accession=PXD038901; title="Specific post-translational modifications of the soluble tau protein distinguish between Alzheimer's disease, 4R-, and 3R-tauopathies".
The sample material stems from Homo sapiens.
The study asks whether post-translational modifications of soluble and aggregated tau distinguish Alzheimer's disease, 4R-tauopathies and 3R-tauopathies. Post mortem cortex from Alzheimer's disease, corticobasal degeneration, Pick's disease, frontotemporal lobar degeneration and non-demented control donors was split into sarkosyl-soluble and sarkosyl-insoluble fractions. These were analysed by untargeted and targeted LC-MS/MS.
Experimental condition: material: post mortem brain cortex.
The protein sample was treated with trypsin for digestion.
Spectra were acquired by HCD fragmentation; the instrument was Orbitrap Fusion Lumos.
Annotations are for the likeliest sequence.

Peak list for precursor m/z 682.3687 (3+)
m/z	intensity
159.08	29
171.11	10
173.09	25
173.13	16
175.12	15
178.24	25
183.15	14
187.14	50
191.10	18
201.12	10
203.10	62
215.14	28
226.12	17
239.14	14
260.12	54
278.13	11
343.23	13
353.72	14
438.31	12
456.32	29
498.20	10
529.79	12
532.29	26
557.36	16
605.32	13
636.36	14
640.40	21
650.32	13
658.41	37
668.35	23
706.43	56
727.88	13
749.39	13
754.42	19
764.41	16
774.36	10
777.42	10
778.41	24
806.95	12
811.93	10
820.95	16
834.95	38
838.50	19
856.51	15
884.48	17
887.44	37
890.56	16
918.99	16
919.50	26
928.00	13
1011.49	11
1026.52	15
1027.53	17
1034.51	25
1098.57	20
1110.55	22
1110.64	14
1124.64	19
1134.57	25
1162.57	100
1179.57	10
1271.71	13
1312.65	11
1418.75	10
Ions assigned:
y_2: 191.10
y_3: 278.13
y_10: 1026.52
b_2: 215.14
b_3: 343.23
b_4: 456.32
b_5: 557.36
b_6: 658.41
b_8: 856.51
b_13: 1418.75
b_14++: 778.41
b_15++: 834.95
b_16++: 884.48
b_17++: 928.00
y_2-H2O: 173.09
y_3-H2O: 260.12
b_4-H2O: 438.31
b_6-H2O: 640.40
b_8-H2O: 838.50
b_17-H2O++: 918.99
b_17-NH3++: 919.50
a_2: 187.14
y_10 isotope: 1027.53
Peptide: TLKLTTPTYGDLNHLVSAT
Certainty: 99%
Formula: C91H149N23O30
Calculated monoisotopic mass: 2044.0841 Da
Matched intensity: 39%
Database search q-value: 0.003
Neutral mass: 2044.084 Da